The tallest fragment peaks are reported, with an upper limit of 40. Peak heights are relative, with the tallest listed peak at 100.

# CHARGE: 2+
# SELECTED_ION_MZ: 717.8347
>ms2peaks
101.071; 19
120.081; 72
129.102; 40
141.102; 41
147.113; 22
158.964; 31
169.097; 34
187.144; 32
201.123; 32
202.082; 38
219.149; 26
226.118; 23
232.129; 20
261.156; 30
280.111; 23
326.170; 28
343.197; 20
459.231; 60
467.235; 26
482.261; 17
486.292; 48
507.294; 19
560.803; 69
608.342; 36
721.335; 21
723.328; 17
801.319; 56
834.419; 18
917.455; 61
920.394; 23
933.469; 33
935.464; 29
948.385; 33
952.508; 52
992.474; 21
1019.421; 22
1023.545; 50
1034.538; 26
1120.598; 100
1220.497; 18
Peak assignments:
ion	m/z
y2 +NV	232.129
a2	219.149
immonium F	120.081
Match: VFDANNNNNISNV (confidence 0.60)

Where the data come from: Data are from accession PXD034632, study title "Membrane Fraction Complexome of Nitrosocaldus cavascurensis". Sample species: Candidatus Nitrosocaldus cavascurensis. The study investigates the subunit composition of the archaeal ammonia monooxygenase (AMO) complex using blue-native PAGE complexome profiling of membrane protein complexes. This dataset covers the thermophilic ammonia-oxidizing archaeon Nitrosocaldus cavascurensis, grown as a bioreactor batch culture; selected gel bands from one membrane preparation were analysed by mass spectrometry. Recorded for this sample: material: cell membrane fraction; medium: freshwater medium with 1 mM ammonium chloride and 1 mM pyruvate; setting: bioreactor batch culture at 68 °C, pH 7.0; extract: n-dodecyl-beta-D-maltoside solubilized membrane proteins, blue-native PAGE gel bands. Proteolytic enzyme: trypsin. Recorded on Q Exactive HF. The peak lists were processed by MaxQuant, which moves fragments of known charge to their 1+ m/z.